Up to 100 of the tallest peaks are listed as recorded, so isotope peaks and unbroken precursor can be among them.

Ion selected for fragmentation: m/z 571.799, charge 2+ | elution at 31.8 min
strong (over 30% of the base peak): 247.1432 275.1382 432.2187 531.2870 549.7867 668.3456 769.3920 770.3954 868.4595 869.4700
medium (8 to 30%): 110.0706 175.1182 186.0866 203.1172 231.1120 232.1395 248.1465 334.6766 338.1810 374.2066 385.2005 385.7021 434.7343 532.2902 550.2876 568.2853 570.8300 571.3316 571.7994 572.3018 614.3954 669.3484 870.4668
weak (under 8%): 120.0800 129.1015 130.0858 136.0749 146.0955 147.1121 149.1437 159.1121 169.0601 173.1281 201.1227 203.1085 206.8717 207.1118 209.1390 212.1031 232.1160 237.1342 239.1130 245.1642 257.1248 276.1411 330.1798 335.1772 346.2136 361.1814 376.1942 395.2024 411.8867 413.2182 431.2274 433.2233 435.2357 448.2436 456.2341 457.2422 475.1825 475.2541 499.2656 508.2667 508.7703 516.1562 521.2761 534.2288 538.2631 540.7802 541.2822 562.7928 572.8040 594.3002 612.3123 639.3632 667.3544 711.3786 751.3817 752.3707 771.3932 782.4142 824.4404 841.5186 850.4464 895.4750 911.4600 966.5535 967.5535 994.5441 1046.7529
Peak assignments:
| m/z | ion |
|---|---|
| 175.1182 | y1 +R |
| 232.1395 | y2 +G |
| 361.1814 | y3 +E |
| 432.2187 | y4 +A |
| 531.2870 | y5 +V |
| 668.3456 | y6 +H |
| 334.6766 | y6^2+ |
| 769.3920 | y7 +T |
| 385.2005 | y7^2+ |
| 868.4595 | y8 +V |
| 434.7343 | y8^2+ |
| 508.2667 | y9^2+ +F |
| 275.1382 | b2 +[+26.0157]-TF |
| 374.2066 | b3 +V |
| 475.2541 | b4 +T |
| 612.3123 | b5 +H |
| 711.3786 | b6 +V |
| 782.4142 | b7 +A |
| 911.4600 | b8 +E |
| 456.2341 | b8^2+ |
| 751.3817 | y7-18 |
| 752.3707 | y7-17 |
| 376.1942 | y7-18^2+ |
| 850.4464 | y8-18 |
| 499.2656 | y9-18^2+ |
| 257.1248 | b2-18 |
| 457.2422 | b4-18 |
| 594.3002 | b5-18 |
| 247.1432 | a2 |
| 346.2136 | a3 |
| 562.7928 | prec-18^2+ |
| 571.7994 | prec^2+ |
| 173.1281 | VT-28 internal |
| 201.1227 | VT internal |
| 209.1390 | HV-28 internal |
| 237.1342 | HV internal |
| 239.1130 | TH internal |
| 338.1810 | VTH internal |
| 110.0706 | H immonium |
| 120.0800 | F immonium |
| 248.1465 | a2 iso1 |
| 276.1411 | b2 iso1 |
| 335.1772 | y6^2+ iso1 |
| 385.7021 | y7^2+ iso1 |
| 433.2233 | y4 iso1 |
| 435.2357 | y8^2+ iso1 |
| 508.7703 | y9^2+ iso1 |
| 532.2902 | y5 iso1 |
| 572.3018 | prec^2+ iso1 |
| 572.8040 | prec^2+ iso2 |
| 669.3484 | y6 iso1 |
| 770.3954 | y7 iso1 |
| 771.3932 | y7 iso2 |
| 869.4700 | y8 iso1 |
| 870.4668 | y8 iso2 |
Match: [+26.0157]-TFVTHVAEGR, probability 0.70
Measured neutral mass: 1141.583 Da

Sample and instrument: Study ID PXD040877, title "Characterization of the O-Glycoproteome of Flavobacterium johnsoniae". Taxon: Flavobacterium johnsoniae UW101. Conditions of this sample: strain: UW101; extract: SDS-PAGE gel bands, trypsin digest. Enzyme used for proteolysis: trypsin. Spectra from Orbitrap Fusion Lumos.